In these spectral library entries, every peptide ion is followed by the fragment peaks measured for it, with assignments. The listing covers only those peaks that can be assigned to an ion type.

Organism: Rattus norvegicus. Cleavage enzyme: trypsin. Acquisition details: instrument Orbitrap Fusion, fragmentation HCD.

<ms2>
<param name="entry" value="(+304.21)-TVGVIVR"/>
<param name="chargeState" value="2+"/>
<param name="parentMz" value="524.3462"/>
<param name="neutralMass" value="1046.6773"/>
<MZ>158.092 175.119 257.161 270.181 274.187 305.214 369.250 370.245 406.262 505.331 543.361 562.352 633.426 642.430 661.420 774.504</MZ>
<relInt>115 999 204 47 81 164 42 69 118 44 49 311 79 75 443 189</relInt>
<annotation>"y1-NH3" "y1" "y2-NH3" "GVI internal" "y2" "whole tag" "VGVI internal" "y3-NH3" "b1" "b2" "y5" "b3" "a4" "y6" "b4" "b5"</annotation>
</ms2>
Posterior probability: 99%